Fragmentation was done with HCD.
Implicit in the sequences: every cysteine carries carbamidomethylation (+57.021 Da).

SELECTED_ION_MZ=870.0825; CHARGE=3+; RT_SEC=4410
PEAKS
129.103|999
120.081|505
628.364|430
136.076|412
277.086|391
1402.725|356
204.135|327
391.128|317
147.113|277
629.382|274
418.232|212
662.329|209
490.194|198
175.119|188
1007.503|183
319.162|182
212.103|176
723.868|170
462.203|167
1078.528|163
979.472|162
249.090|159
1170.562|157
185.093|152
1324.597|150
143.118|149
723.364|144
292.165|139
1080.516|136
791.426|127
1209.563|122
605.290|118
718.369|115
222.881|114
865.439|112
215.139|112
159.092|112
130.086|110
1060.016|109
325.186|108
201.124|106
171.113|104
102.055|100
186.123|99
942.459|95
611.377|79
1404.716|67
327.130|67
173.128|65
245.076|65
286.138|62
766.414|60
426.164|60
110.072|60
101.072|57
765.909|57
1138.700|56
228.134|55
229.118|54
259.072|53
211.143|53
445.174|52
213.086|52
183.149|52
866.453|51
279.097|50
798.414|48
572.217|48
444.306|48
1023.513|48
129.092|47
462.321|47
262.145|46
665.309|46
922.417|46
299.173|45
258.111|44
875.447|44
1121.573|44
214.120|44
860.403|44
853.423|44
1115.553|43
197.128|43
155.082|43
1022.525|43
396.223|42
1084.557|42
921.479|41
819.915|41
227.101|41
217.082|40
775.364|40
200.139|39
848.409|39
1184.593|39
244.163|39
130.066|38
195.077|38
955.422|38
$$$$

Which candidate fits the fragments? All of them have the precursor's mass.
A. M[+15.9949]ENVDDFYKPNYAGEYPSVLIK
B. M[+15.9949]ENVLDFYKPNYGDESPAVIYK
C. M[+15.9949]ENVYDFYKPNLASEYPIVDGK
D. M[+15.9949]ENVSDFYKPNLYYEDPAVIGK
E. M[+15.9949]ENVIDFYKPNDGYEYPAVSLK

Option C, M[+15.9949]ENVYDFYKPNLASEYPIVDGK. Per candidate, the matched b and y ions number 5 for A, 6 for B, 15 for C, 8 for D and 5 for E.

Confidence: near certain
Ions assigned: imm E 102.055 | imm F 120.081 | y1-H2O 129.103 | y1-NH3 130.086 | imm Y 136.076 | y1 147.113 | y2-H2O 186.123 | y2 204.135 | b2-CH4SO 213.086 | a2 249.090 | b2-H2O 259.072 | b2 277.086 | int(NLA) 299.173 | y3 319.162 | int(PNL) 325.186 | b3-CH4SO 327.130 | b3 391.128 | y7 2+ 396.223 | y4 418.232 | int(YDF) 426.164 | a4 462.203 | b4 490.194 | y6 628.364 | y14 2+ 765.909 | y14 2+ iso1 766.414 | y7 791.426 | y9 1007.503 | y18 2+ 1060.016 | y10 1078.528 | y13 1402.725